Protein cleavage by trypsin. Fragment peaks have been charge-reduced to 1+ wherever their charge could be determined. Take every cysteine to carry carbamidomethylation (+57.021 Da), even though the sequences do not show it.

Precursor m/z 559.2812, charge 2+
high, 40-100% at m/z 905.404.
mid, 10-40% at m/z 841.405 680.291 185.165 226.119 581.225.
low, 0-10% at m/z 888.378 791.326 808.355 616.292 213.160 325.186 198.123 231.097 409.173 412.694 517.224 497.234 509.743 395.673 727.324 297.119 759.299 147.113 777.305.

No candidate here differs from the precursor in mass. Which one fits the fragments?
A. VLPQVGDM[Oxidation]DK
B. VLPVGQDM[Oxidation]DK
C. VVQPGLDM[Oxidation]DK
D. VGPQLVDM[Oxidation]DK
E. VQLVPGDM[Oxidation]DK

A, peptide VLPQVGDM[Oxidation]DK.

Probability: 99%
Explained peaks: 147.11 = y1, 409.17 = y3, 581.23 = y5, 680.29 = y6, 808.36 = y7, 905.40 = y8, 509.74 = y9++, 213.16 = b2, 517.22 = y5-CH4SO, 616.29 = y6-CH4SO, 791.33 = y7-NH3, 395.67 = y7-H2O++, 841.41 = y8-CH4SO, 888.38 = y8-NH3, 185.17 = a2, 198.12 = internal-PQ-CO, 226.12 = internal-PQ, 325.19 = internal-PQV, 497.23 = internal-PQVGD